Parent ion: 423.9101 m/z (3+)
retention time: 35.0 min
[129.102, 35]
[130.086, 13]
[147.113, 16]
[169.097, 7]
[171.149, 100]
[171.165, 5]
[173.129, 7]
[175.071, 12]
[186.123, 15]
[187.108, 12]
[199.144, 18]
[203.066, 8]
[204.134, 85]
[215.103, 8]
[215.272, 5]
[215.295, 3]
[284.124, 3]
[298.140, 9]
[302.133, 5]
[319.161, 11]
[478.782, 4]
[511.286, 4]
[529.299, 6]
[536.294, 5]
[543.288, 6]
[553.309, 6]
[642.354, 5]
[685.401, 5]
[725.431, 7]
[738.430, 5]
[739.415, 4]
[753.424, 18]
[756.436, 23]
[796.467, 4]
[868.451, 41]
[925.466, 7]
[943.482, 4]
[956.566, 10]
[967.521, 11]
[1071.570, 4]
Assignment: VVDSLARPIDGK (99%)
PTMs: none; Molecular formula: C55H96N16O18; Monoisotopic mass: 1268.7089 Da; Precursor error: -0.3 ppm; Bonds covered: 8 of 11; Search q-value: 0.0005; From protein: ATP synthase subunit alpha, chloroplastic (atpA, A0A891ZMQ0); Observed mass: 1268.708 Da; Order not shown by the fragments: S4-L5, P8-I9
Interpreted peaks: 147.113 = y1 | 204.134 = y2 | 319.161 = y3 | 529.299 = y5 | 685.401 = y6 | 756.436 = y7 | 956.566 = y9 | 478.782 = y9^2 | 1071.570 = y10 | 536.294 = y10^2 | 199.144 = b2 | 129.102 = y1-18 | 130.086 = y1-17 | 186.123 = y2-18 | 187.108 = y2-17 | 302.133 = y3-17 | 511.286 = y5-18 | 738.430 = y7-18 | 739.415 = y7-17 | 553.309 = b11-18^2 | 171.149 = a2 | 175.071 = int(DS-28) | 203.066 = int(DS) | 215.103 = int(VD)

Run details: The study isolates and characterises a virophage (PgVV-14T) that co-infects the alga Phaeocystis globosa together with the giant virus PgV-14T. Proteomics was done on purified viral particles, a virophage-only lysate, and infected versus control cells at early, middle and late infection (4, 6 and 8 h). The proteins were cleaved with trypsin. Acquired with HCD fragmentation.